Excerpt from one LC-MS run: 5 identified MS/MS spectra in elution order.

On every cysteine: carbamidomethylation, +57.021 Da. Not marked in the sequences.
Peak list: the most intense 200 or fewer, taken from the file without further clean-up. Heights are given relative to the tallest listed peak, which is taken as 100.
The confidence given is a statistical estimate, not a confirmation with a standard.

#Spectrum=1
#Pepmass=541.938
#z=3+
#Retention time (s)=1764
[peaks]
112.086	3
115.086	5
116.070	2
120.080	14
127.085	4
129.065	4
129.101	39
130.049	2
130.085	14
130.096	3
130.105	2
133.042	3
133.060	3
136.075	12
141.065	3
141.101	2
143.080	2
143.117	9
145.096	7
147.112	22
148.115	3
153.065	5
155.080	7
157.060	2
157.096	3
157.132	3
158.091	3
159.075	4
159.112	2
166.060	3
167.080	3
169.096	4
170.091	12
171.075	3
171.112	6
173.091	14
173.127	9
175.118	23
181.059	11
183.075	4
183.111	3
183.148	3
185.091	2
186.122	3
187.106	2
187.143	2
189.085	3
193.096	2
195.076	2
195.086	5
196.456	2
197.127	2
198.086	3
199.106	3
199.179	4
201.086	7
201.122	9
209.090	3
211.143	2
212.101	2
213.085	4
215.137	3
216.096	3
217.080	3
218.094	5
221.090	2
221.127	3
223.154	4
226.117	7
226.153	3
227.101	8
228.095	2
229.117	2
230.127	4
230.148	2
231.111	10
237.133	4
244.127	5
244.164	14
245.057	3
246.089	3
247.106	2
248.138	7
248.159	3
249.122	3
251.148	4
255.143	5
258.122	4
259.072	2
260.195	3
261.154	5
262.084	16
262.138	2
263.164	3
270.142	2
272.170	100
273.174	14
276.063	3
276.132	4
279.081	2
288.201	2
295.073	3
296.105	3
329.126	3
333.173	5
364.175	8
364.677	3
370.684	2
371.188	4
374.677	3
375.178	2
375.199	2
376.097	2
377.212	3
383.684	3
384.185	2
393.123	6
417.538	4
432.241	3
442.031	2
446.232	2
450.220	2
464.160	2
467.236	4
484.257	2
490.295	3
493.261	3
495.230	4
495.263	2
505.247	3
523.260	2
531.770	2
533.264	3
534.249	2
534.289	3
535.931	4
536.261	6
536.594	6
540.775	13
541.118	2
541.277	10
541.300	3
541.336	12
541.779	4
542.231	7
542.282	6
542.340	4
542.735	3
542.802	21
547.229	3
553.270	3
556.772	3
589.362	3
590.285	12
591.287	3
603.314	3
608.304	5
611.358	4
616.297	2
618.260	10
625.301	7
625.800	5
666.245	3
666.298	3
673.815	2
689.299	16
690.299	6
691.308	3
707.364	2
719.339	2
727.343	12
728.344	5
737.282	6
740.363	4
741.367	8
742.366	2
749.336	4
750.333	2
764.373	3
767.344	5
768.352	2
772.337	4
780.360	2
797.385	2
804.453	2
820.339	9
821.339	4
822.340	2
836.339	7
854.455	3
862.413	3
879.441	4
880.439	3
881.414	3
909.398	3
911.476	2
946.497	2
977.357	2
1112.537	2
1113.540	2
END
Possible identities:
1) QFVHGNTIHGSGQNK	99%
Theoretical neutral mass: 1622.7914 Da
Neutral mass: 1622.792 Da
Marked peaks: y1+ at 147.112 | y2+ at 261.154 | y4+ at 446.232 | y5+ at 533.264 | y6+ at 590.285 | y7+ at 727.343 | y7++ at 364.175 | y11+ at 1112.537 | y11++ at 556.772 | y12++ at 625.301 | b2+ at 276.132 | b3+ at 375.199 | y1-H2O+ at 129.101 | y1-NH3+ at 130.085 | y2-NH3+ at 244.127 | y12-H2O++ at 616.297 | b2-H2O+ at 258.122 | b4-NH3+ at 495.230 | b6-NH3+ at 666.298 | b7-NH3+ at 767.344 | b7-H2O++ at 383.684 | b8-H2O+ at 879.441 | b13-NH3++ at 673.815 | a2+ at 248.138 | prec-H2O+++ at 535.931 | prec-NH3+++ at 536.261 | F immonium at 120.080 | y1+ isotope at 148.115 | y7++ isotope at 364.677 | b7-H2O++ isotope at 384.185 | prec-NH3+++ isotope at 536.594 | y6+ isotope at 591.287 | y12++ isotope at 625.800 | y7+ isotope at 728.344 | b7-NH3+ isotope at 768.352 | b8-H2O+ isotope at 880.439 | y11+ isotope at 1113.540
Probable co-eluting peptide: NM(ox)MAACDPR/2 at m/z 541.21, with y1+ at 175.118 | b2+ at 262.084 | y2+ at 272.170 | b3+ at 393.123 | b4+ at 464.160 | y4+ at 547.229 | y5+ at 618.260 | y6+ at 689.299 | y7+ at 820.339

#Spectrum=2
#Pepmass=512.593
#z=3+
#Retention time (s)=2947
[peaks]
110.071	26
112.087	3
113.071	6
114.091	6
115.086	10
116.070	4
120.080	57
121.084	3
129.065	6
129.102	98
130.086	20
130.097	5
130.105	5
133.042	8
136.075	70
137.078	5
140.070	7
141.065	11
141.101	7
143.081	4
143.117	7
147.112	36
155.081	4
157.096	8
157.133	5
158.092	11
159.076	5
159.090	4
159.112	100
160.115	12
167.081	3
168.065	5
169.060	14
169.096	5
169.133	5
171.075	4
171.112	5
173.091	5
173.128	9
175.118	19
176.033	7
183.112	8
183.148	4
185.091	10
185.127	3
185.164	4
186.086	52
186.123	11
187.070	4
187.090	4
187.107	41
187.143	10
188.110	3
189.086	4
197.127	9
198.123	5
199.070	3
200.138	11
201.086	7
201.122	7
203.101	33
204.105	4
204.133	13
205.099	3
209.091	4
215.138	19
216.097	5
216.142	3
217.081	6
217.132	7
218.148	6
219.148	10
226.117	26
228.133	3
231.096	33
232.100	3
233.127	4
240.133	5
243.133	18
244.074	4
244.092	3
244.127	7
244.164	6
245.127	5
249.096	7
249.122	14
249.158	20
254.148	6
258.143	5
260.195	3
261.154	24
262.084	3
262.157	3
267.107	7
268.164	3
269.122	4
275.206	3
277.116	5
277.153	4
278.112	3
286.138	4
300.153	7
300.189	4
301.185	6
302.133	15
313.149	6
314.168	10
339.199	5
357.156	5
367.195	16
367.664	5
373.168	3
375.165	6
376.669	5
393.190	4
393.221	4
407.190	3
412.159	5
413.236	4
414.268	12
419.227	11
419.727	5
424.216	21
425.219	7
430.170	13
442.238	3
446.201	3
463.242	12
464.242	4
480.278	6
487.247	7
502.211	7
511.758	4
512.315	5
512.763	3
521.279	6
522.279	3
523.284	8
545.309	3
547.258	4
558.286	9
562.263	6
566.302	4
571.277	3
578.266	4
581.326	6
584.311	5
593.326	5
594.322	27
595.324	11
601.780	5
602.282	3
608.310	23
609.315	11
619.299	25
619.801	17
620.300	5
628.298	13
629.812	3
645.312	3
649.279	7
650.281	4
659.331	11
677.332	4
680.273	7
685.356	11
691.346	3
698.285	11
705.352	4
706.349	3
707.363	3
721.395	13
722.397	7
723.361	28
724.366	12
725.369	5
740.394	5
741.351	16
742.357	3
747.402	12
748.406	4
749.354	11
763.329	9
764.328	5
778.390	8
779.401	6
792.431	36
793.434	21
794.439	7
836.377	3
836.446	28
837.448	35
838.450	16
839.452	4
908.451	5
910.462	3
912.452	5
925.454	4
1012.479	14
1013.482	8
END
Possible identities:
1) ANIPQSFTVDCRK	99%
Theoretical neutral mass: 1534.7562 Da
Neutral mass: 1534.757 Da
Marked peaks: y1+ at 147.112 | y3+ at 463.242 | y4+ at 578.266 | y5+ at 677.332 | y6+ at 778.390 | y7+ at 925.454 | y8+ at 1012.479 | y10++ at 619.299 | b2+ at 186.086 | y1-H2O+ at 129.102 | y1-NH3+ at 130.086 | y5-H2O+ at 659.331 | y9-NH3++ at 562.263 | b2-NH3+ at 169.060 | b7-NH3+ at 741.351 | a2+ at 158.092 | R-NH3 immonium at 112.087 | F immonium at 120.080 | C(cam) immonium at 133.042 | F immonium isotope at 121.084 | y1-H2O+ isotope at 130.105 | b2+ isotope at 187.090 | y3+ isotope at 464.242 | y10++ isotope at 619.801 | y10++ 2nd isotope at 620.300 | b7-NH3+ isotope at 742.357 | y8+ isotope at 1013.482
Probable co-eluting peptide: SVIEAVYNK/2 at m/z 511.78, with b2+ at 187.107 | y2+ at 261.154 | b3+ at 300.189 | y3+ at 424.216 | y4+ at 523.284 | y5+ at 594.322 | y6+ at 723.361 | y7+ at 836.446

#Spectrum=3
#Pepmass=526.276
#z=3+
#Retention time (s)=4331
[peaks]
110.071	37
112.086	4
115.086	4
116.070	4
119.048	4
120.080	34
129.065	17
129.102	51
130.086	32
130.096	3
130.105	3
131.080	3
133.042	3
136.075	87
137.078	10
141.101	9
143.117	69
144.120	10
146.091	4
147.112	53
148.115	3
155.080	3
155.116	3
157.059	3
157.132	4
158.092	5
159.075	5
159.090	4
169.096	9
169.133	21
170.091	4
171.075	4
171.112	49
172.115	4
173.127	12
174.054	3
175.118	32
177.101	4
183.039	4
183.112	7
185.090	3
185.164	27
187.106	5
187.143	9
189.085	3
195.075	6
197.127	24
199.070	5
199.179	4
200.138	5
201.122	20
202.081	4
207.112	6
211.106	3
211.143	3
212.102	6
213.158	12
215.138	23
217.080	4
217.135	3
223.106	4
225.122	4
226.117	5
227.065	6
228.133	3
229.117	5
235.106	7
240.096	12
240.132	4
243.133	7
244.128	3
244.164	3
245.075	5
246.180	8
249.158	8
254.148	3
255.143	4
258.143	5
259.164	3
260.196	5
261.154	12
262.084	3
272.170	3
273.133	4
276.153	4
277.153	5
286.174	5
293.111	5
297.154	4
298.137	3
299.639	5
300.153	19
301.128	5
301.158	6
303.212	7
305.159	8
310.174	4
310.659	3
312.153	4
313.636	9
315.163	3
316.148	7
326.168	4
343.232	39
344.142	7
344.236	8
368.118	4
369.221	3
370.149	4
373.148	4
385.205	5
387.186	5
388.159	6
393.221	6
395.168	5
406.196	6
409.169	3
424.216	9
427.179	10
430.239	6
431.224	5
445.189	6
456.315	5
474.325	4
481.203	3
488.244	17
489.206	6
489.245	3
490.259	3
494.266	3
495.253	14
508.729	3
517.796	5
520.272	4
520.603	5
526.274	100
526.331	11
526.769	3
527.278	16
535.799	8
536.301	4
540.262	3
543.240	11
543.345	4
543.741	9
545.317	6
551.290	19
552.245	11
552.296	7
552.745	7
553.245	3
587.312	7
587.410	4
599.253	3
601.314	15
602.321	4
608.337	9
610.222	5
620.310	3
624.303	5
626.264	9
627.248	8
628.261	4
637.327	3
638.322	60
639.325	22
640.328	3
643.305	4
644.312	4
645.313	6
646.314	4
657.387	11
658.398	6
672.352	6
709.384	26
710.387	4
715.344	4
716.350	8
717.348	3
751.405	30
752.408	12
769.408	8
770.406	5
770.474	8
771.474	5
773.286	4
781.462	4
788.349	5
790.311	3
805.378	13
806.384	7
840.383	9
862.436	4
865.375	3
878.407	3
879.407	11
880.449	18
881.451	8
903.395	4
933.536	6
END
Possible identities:
1) QQSYHYLNSLPVK	99%
Theoretical neutral mass: 1575.8045 Da
Neutral mass: 1575.806 Da
Marked peaks: y1+ at 147.112 | y2+ at 246.180 | y3+ at 343.232 | y4+ at 456.315 | y5+ at 543.345 | y6+ at 657.387 | y7+ at 770.474 | y8+ at 933.536 | y9++ at 535.799 | y1-H2O+ at 129.102 | y1-NH3+ at 130.086 | b2-NH3+ at 240.096 | b4-H2O+ at 489.206 | b5-H2O+ at 626.264 | b5-NH3+ at 627.248 | b5-H2O++ at 313.636 | b6-NH3+ at 790.311 | b6-H2O++ at 395.168 | b7-NH3+ at 903.395 | b8-H2O++ at 508.729 | b9-H2O++ at 552.245 | prec-H2O+++ at 520.272 | prec+++ at 526.274 | int LNS-H2O at 297.154 | int LNS at 315.163 | int SYH-H2O at 370.149 | int SYH at 388.159 | H immonium at 110.071 | Y immonium at 136.075 | y1-H2O+ isotope at 130.105 | Y immonium isotope at 137.078 | y1+ isotope at 148.115 | y3+ isotope at 344.236 | prec-H2O+++ isotope at 520.603 | y9++ isotope at 536.301 | b9-H2O++ isotope at 552.745 | b9-H2O++ 2nd isotope at 553.245 | y7+ isotope at 771.474

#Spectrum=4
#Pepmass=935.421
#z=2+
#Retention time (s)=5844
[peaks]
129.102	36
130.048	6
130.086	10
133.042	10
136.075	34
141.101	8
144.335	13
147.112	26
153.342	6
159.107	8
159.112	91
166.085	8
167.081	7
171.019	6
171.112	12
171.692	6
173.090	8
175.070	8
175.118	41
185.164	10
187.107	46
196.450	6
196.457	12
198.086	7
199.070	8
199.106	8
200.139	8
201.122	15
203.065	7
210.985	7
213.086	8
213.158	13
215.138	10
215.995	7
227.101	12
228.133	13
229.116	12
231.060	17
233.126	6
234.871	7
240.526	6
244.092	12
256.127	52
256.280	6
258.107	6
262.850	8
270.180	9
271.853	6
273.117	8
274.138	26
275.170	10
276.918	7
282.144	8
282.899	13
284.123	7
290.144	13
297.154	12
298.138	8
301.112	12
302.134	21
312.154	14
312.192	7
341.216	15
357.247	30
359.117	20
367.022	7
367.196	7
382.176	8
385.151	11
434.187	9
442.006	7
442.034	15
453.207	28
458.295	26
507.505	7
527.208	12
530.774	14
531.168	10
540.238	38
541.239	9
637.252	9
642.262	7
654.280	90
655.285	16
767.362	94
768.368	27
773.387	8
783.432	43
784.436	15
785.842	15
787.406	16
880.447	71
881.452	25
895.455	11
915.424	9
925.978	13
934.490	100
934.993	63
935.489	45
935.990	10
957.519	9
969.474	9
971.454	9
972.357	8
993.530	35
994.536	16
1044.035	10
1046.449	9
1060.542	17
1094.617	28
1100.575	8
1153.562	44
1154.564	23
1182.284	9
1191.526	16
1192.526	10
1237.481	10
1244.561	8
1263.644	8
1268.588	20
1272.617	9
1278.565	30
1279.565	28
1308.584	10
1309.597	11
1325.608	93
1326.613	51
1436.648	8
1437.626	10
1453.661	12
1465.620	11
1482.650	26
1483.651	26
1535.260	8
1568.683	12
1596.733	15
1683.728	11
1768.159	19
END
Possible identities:
1) SVDDQGDCLLLNSYDR	99%
Theoretical neutral mass: 1868.8211 Da
Neutral mass: 1868.827 Da
Marked peaks: y1+ at 175.118 | y2+ at 290.144 | y3+ at 453.207 | y4+ at 540.238 | y5+ at 654.280 | y6+ at 767.362 | y7+ at 880.447 | y8+ at 993.530 | y9+ at 1153.562 | y10+ at 1268.588 | y11+ at 1325.608 | y12+ at 1453.661 | y13+ at 1568.683 | y14+ at 1683.728 | b2+ at 187.107 | b3+ at 302.134 | y2-NH3+ at 273.117 | y5-NH3+ at 637.252 | y11-NH3+ at 1308.584 | y12-NH3+ at 1436.648 | b3-H2O+ at 284.123 | b5-H2O+ at 527.208 | a2+ at 159.112 | a3+ at 274.138 | int LN-CO at 200.139 | int DD-CO at 203.065 | int LN at 228.133 | int DD at 231.060 | int DQ at 244.092 | int DQG at 301.112 | int LLN at 341.216 | int DDQ at 359.117 | C(cam) immonium at 133.042 | Y immonium at 136.075 | y4+ isotope at 541.239 | y5+ isotope at 655.285 | y6+ isotope at 768.368 | y7+ isotope at 881.452 | y8+ isotope at 994.536 | y9+ isotope at 1154.564 | y11-NH3+ isotope at 1309.597 | y11+ isotope at 1326.613

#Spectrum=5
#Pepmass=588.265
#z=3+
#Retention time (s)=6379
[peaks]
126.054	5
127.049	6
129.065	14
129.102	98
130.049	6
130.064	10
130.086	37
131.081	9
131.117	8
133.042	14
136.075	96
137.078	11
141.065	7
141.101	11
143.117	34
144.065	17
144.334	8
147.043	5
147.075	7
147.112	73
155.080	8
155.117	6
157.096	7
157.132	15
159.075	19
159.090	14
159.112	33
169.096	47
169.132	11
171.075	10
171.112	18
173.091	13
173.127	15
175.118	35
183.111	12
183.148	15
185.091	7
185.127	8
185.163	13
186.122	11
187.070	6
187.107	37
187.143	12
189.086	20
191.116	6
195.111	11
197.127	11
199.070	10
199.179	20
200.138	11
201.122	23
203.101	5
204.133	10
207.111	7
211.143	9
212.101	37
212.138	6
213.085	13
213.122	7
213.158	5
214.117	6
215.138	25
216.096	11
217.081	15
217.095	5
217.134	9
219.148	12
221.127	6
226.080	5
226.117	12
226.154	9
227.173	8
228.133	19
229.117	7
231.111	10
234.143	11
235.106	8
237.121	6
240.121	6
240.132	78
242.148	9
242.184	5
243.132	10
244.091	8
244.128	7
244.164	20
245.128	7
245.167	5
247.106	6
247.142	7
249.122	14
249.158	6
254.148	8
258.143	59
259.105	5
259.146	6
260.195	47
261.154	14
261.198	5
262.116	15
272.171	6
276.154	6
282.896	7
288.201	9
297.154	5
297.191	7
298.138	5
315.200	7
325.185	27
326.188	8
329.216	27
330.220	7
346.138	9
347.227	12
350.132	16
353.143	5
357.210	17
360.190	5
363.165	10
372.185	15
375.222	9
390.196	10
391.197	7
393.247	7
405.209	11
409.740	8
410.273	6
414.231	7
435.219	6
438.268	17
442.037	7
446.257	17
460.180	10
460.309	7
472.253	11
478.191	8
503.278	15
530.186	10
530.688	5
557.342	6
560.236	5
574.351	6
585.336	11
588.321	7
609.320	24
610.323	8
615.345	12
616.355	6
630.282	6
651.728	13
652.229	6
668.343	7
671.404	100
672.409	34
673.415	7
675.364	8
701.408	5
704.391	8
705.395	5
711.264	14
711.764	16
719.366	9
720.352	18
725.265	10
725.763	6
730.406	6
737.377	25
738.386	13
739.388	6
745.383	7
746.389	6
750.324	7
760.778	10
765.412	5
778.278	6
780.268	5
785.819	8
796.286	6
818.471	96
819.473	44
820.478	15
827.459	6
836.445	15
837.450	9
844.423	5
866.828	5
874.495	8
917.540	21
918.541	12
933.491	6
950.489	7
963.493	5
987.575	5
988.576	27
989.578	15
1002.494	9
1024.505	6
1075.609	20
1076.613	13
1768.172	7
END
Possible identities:
1) DTFNTCGMVQYADIK	99%
Theoretical neutral mass: 1761.7702 Da
Neutral mass: 1761.773 Da
Marked peaks: y1+ at 147.112 | y2+ at 260.195 | y3+ at 375.222 | y4+ at 446.257 | y5+ at 609.320 | y6+ at 737.377 | y7+ at 836.445 | y9+ at 1024.505 | b2+ at 217.081 | b4+ at 478.191 | b7+ at 796.286 | y1-H2O+ at 129.102 | y1-NH3+ at 130.086 | y2-H2O+ at 242.184 | y3-H2O+ at 357.210 | y6-H2O+ at 719.366 | y6-NH3+ at 720.352 | y6-H2O++ at 360.190 | b2-H2O+ at 199.070 | b3-H2O+ at 346.138 | b4-H2O+ at 460.180 | b7-H2O+ at 778.278 | a2+ at 189.086 | int YAD at 350.132 | int TFN at 363.165 | int VQY at 391.197 | C(cam) immonium at 133.042 | Y immonium at 136.075 | Y immonium isotope at 137.078 | y2+ isotope at 261.198 | y5+ isotope at 610.323 | y6+ isotope at 738.386 | y6+ 2nd isotope at 739.388 | y7+ isotope at 837.450

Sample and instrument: Source organism: Sparus aurata. Sample conditions: material: skin mucus; treatment: hypoxia. The proteins were cleaved with trypsin. Spectra from Q Exactive.